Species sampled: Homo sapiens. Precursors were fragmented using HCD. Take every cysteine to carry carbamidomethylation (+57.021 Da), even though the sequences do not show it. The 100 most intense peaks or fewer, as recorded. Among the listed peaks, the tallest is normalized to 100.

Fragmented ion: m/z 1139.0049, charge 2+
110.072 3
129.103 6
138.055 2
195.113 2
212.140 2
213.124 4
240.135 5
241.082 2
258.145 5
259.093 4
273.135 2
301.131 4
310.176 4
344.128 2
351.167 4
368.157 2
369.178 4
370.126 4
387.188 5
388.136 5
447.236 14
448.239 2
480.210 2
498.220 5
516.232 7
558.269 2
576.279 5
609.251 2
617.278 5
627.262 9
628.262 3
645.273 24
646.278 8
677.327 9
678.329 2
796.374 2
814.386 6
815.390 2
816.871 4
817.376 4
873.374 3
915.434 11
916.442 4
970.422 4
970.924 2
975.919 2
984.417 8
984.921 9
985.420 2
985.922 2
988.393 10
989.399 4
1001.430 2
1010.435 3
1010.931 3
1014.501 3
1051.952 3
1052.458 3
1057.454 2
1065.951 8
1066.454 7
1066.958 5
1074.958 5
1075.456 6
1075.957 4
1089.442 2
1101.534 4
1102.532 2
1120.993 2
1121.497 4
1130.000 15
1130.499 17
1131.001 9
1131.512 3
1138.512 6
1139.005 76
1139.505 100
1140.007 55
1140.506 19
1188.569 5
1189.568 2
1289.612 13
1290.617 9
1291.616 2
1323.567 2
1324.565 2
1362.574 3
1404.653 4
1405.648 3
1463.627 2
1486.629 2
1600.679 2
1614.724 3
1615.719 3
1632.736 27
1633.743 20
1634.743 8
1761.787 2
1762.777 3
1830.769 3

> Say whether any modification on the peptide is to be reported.
No, nothing to report.

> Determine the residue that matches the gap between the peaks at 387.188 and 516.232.
The gap equals 129.044 and corresponds to glutamate (E), which has a residue mass of 129.043.

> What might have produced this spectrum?
KEEEEPMDTSSVTHTEHYK - 0.99

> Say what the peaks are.
310.18 (y2), 447.24 (y3), 576.28 (y4), 677.33 (y5), 814.39 (y6), 915.43 (y7), 1014.50 (y8), 1101.53 (y9), 1188.57 (y10), 1289.61 (y11), 1404.65 (y12), 1632.74 (y14), 816.87 (y14^2+), 1761.79 (y15), 1010.44 (y17^2+), 1074.96 (y18^2+), 258.15 (b2), 387.19 (b3), 516.23 (b4), 645.27 (b5), 873.37 (b7), 988.39 (b8), 1089.44 (b9), 1362.57 (b12), 1463.63 (b13), 1600.68 (b14), 1830.77 (b16), 984.42 (b17^2+), 1065.95 (b18^2+), 129.10 (y1-18), 558.27 (y4-18), 796.37 (y6-18), 1614.72 (y14-18), 1001.43 (y17-18^2+), 240.14 (b2-18), 369.18 (b3-18), 498.22 (b4-18), 627.26 (b5-18), 617.28 (a5), 1130.00 (prec-18^2+), 1139.01 (prec^2+), 241.08 (EE-18 internal), 259.09 (EE internal), 273.14 (HY-28 internal), 301.13 (HY internal), 344.13 (PMD internal), 368.16 (HTE internal), 370.13 (EEE-18 internal), 388.14 (EEE internal), 110.07 (imm(H)), 448.24 (y3 isotope), 628.26 (b5-18 isotope), 646.28 (b5 isotope), 678.33 (y5 isotope), 815.39 (y6 isotope), 817.38 (y14^2+ isotope), 916.44 (y7 isotope), 984.92 (b17^2+ isotope), 985.42 (b17^2+ 2nd isotope), 985.92 (b17^2+ 3rd isotope), 989.40 (b8 isotope), 1010.93 (y17^2+ isotope), 1066.45 (b18^2+ isotope), 1066.96 (b18^2+ 2nd isotope), 1075.46 (y18^2+ isotope), 1075.96 (y18^2+ 2nd isotope), 1102.53 (y9 isotope), 1130.50 (prec-18^2+ isotope), 1131.00 (prec-18^2+ 2nd isotope), 1131.51 (prec-18^2+ 3rd isotope), 1139.51 (prec^2+ isotope), 1140.01 (prec^2+ 2nd isotope), 1140.51 (prec^2+ 3rd isotope), 1189.57 (y10 isotope), 1290.62 (y11 isotope), 1291.62 (y11 2nd isotope), 1405.65 (y12 isotope), 1615.72 (y14-18 isotope), 1633.74 (y14 isotope), 1634.74 (y14 2nd isotope), 1762.78 (y15 isotope)

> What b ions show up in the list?
b2, b3, b4, b5, b7, b8, b9, b12, b13, b14, b16, b17 and b18.